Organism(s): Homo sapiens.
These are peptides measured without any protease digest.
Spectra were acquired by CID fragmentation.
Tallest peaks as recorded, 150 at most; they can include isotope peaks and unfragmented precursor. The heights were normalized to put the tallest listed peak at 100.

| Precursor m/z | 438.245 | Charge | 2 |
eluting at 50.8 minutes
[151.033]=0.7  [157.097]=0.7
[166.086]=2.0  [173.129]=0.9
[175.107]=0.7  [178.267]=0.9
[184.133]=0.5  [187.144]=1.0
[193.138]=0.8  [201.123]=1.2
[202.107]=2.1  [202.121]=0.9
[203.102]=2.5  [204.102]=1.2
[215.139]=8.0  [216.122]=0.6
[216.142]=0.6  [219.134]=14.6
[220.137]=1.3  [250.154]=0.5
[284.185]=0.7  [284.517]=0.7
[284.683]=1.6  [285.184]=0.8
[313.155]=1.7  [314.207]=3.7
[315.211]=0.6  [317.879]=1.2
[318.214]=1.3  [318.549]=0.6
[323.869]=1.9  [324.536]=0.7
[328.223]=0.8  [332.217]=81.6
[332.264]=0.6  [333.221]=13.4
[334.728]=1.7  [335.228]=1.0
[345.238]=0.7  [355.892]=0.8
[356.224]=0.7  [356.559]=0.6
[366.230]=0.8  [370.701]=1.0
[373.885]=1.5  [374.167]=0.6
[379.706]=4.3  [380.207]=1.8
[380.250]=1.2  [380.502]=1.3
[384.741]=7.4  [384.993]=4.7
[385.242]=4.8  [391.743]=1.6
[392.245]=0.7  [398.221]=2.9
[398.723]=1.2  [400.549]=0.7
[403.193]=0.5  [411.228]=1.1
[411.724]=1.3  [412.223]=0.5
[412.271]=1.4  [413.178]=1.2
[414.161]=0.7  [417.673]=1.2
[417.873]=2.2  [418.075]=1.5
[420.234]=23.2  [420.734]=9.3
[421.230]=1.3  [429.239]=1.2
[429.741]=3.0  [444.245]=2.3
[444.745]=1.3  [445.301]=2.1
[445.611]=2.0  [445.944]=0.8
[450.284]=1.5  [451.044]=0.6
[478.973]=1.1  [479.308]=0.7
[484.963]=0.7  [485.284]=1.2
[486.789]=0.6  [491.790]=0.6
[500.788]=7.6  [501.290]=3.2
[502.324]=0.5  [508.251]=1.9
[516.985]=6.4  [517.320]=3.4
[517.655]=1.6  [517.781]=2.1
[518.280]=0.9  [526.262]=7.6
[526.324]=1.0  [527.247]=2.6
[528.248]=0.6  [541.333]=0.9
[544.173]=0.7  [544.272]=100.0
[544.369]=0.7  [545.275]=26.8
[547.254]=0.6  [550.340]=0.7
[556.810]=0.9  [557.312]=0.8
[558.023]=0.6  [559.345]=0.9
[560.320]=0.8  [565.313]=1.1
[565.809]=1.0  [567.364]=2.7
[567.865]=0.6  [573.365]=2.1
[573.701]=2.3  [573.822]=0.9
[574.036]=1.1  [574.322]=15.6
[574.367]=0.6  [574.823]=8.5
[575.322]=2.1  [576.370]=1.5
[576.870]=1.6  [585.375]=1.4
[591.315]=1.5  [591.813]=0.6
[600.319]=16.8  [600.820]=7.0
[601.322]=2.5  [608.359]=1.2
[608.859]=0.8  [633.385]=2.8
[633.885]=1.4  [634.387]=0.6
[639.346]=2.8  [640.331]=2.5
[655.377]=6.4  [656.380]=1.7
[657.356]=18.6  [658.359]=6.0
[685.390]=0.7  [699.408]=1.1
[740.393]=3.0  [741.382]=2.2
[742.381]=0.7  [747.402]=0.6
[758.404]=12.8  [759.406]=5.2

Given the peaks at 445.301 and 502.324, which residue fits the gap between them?
For a gap of 57.023, the match is glycine (G), with residue mass 57.021.

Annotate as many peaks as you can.
175.107: a2
187.144: LT-CO internal
201.123: y2-H2O
203.102: b2
215.139: LT internal
216.142: LT internal isotope
219.134: y2
220.137: y2 isotope
314.207: y3-H2O
315.211: y3-H2O isotope
328.223: ILT internal
332.217: y3
333.221: y3 isotope
374.167: b4
385.242: GILT internal
413.178: b5-H2O
414.161: b5-NH3
429.239: parent-H2O^2
445.301: y4
502.324: y5
526.262: b6-H2O
527.247: b6-NH3
528.248: b6-NH3 isotope
541.333: y6-H2O
544.272: b6
545.275: b6 isotope
559.345: y6
639.346: b7-H2O
640.331: b7-NH3
655.377: y7-H2O
656.380: y7-H2O isotope
657.356: b7
658.359: b7 isotope
740.393: b8-H2O
741.382: b8-NH3
742.381: b8-NH3 isotope
758.404: b8
759.406: b8 isotope

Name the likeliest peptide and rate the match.
TTNGGILTV
Chance of being right: 99%
Alternative assignments: none